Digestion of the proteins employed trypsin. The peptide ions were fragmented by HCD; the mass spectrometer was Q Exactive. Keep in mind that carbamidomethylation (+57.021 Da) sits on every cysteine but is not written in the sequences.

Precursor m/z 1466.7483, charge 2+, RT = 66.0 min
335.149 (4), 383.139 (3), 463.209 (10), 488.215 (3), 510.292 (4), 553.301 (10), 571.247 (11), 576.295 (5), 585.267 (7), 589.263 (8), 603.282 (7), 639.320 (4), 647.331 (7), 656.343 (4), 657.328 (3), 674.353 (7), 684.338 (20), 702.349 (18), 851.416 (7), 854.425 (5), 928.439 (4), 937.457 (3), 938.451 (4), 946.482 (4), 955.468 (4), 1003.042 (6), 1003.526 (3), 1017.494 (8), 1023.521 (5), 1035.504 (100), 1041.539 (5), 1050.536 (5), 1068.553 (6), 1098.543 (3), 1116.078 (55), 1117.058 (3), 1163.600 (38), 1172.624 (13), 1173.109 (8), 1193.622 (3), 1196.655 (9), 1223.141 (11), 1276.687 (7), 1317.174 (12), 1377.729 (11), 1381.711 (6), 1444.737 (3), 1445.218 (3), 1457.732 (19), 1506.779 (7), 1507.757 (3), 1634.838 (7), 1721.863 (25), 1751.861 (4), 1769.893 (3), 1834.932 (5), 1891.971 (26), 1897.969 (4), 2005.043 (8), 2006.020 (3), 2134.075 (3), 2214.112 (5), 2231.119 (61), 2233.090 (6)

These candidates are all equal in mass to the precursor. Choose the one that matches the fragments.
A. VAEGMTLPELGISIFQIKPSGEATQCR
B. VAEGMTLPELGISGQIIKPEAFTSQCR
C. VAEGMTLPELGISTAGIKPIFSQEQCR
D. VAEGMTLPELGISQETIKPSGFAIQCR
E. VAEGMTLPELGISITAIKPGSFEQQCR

Final answer: D, VAEGMTLPELGISQETIKPSGFAIQCR.

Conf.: very high
Fragment assignments: 335.149 = y2 +CR; 463.209 = y3 +Q; 576.295 = y4 +I; 647.331 = y5 +A; 851.416 = y7 +GF; 938.451 = y8 +S; 1035.504 = y9 +P; 1163.600 = y10 +K; 1276.687 = y11 +I; 1377.729 = y12 +T; 1506.779 = y13 +E; 1634.838 = y14 +Q; 1721.863 = y15 +S; 1834.932 = y16 +I; 1891.971 = y17 +G; 946.482 = y17²⁺; 2005.043 = y18 +L; 1003.042 = y18²⁺; 2134.075 = y19 +E; 2231.119 = y20 +P; 1116.078 = y20²⁺; 1172.624 = y21²⁺ +L; 1223.141 = y22²⁺ +T; 1317.174 = y24²⁺ +GM; 1381.711 = y25²⁺ +E; 488.215 = b5; 589.263 = b6 +T; 702.349 = b7 +L; 928.439 = b9 +PE; 1041.539 = b10 +L; 1098.543 = b11 +G; 1769.893 = b17; 1897.969 = b18 +K; 1017.494 = y9-H2O; 2214.112 = y20-NH3; 571.247 = b6-H2O; 684.338 = b7-H2O; 1023.521 = b10-H2O; 1193.622 = b12-H2O; 1751.861 = b17-H2O; 674.353 = a7; 1457.732 = precursor-H2O²⁺; 510.292 = internal PELGI